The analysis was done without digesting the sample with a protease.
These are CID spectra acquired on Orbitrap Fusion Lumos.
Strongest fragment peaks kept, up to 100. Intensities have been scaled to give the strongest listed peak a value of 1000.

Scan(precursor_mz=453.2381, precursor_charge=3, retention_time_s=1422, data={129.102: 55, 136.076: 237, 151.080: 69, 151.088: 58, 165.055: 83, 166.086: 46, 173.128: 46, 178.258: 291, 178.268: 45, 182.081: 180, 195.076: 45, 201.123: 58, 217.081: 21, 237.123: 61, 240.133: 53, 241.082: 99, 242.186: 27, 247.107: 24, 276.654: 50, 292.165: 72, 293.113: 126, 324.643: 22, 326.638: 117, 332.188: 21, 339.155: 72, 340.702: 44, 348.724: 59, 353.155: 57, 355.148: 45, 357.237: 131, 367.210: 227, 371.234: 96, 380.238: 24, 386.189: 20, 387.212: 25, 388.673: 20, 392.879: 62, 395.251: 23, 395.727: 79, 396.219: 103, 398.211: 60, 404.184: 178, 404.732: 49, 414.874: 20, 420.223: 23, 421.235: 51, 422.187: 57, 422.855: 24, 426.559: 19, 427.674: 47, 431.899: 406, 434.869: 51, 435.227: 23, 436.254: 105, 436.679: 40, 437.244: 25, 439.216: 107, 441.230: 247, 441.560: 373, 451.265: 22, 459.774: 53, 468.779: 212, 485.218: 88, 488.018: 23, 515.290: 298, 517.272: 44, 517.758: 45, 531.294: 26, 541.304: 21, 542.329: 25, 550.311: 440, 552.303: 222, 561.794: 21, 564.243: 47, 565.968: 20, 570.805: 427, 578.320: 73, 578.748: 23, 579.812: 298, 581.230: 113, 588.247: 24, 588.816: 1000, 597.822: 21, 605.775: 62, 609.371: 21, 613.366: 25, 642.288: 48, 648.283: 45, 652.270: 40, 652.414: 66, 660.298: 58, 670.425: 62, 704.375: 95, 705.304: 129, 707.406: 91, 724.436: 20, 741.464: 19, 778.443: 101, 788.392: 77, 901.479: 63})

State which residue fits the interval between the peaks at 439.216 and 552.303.
The two peaks differ by 113.087; this matches leucine or isoleucine (L/I), residue mass 113.084.

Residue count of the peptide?
10 residues in total.

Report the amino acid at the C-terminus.
Y, tyrosine.

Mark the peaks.
- 182.081: y1 +Y
- 439.216: y3 +KE
- 552.303: y4 +I
- 276.654: y4 2+
- 340.702: y5 2+ +K
- 404.732: y6 2+ +Q
- 468.779: y7 2+ +K
- 550.311: y8 2+ +Y
- 367.210: y8 3+
- 588.816: b9 2+
- 293.113: y2-H2O
- 332.188: y5-NH3 2+
- 395.727: y6-H2O 2+
- 396.219: y6-NH3 2+
- 459.774: y7-H2O 2+
- 541.304: y8-H2O 2+
- 241.082: b2-H2O
- 660.298: b5-H2O
- 788.392: b6-H2O
- 901.479: b7-H2O
- 515.290: b8-H2O 2+
- 579.812: b9-H2O 2+
- 242.186: int KI
- 292.165: int YK
- 420.223: int YKQ
- 136.076: immonium Y

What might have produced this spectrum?
EEYKQKIKEY (confident, 99%)
Probably co-isolated: KATQKIAF [z=2] - y1 166.086, y2 237.123, b6 670.425, y6 707.406, b7 741.464, y7 778.443